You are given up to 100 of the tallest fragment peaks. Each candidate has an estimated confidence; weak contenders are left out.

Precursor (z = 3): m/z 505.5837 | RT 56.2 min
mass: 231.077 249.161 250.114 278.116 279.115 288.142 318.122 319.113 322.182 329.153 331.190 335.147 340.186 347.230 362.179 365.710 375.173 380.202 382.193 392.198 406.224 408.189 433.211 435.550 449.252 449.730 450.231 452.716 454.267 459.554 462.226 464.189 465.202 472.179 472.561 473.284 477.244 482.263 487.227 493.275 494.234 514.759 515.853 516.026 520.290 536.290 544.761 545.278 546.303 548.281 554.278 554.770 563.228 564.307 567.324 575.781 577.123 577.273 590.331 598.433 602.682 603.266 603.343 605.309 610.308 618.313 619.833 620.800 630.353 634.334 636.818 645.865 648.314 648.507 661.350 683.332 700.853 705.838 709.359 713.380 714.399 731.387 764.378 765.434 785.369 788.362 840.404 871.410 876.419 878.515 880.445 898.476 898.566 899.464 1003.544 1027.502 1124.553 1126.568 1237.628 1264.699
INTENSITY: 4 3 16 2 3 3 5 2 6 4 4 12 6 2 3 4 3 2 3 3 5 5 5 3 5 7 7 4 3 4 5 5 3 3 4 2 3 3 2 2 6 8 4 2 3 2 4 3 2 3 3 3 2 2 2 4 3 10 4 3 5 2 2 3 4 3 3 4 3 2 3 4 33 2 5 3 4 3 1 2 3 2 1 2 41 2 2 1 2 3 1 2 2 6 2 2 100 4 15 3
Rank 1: NYLPELHAIEC(+57.02)R - very high
Mods: carbamidomethylation on C11
Bond coverage: 10 of 11
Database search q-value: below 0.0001
Order not fixed by the main ion series: C11-R12
Fragment ions:
a2	250.114
b2	278.116
y2-NH3	318.122
y2	335.147
internal-LPE	340.186
y7++	449.730
y7++ isotope	450.231
y3	464.189
internal-PELH	477.244
internal-PELHA	548.281
y4	577.273
y10-H2O++	610.308
y5	648.314
y11++	700.853
y6	785.369
y7-H2O	880.445
y8	1027.502
y9	1124.553
y10	1237.628

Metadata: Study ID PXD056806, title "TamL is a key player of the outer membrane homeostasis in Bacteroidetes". Organism of origin: Flavobacterium johnsoniae. Experimental condition: medium: CYE medium. Proteins were proteolysed with trypsin. The mass spectrometer was timsTOF Pro.